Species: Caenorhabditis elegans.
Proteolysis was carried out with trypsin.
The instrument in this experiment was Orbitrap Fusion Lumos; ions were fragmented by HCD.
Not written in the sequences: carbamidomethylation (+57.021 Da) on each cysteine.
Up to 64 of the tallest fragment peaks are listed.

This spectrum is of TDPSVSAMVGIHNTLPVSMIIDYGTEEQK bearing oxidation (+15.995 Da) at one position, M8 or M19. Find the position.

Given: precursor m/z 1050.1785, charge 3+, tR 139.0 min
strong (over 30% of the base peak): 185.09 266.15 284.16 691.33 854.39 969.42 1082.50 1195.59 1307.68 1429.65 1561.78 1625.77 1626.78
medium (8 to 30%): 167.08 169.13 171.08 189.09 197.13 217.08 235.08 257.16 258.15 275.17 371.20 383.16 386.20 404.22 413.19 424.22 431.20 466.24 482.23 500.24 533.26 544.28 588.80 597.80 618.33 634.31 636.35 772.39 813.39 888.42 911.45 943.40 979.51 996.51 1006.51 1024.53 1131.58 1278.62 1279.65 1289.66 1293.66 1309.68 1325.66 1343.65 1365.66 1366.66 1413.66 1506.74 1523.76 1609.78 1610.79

Modified at M19: TDPSVSAMVGIHNTLPVSM[Oxidation]IIDYGTEEQK. With the modification on M19 there is a fit to y12 at 1429.65, b15 at 1523.76 and y14 at 1625.77; with it on M8 there is not.

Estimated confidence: 99%
Fragment assignments: internal-PS-H2O at 167.08, internal-PV-CO at 169.13, internal-PS at 185.09, a2 at 189.09, internal-PV at 197.13, b2 at 217.08, internal-SM[Oxidation] at 235.08, y2-H2O at 257.16, y2-NH3 at 258.15, internal-PSV-H2O at 266.15, y2 at 275.17, internal-PSV at 284.16, internal-PSVS at 371.20, b4-H2O at 383.16, y3-H2O at 386.20, y3 at 404.22, internal-PVSM[Oxidation] at 431.20, internal-IHNT at 466.24, b5-H2O at 482.23, b5 at 500.24, y4 at 533.26, internal-PVSM[Oxidation]I at 544.28, y5 at 634.31, y6 at 691.33, y14²⁺ at 813.39, y7 at 854.39, b9 at 888.42, y16-H2O²⁺ at 911.45, y8 at 969.42, y9 at 1082.50, b12 at 1195.59, y11-CH4SO at 1278.62, y12-CH4SO at 1365.66, y12-CH4SO 13C at 1366.66, y12 at 1429.65, b15-NH3 at 1506.74, b15 at 1523.76, y14-CH4SO at 1561.78, y14 at 1625.77, y14 13C at 1626.78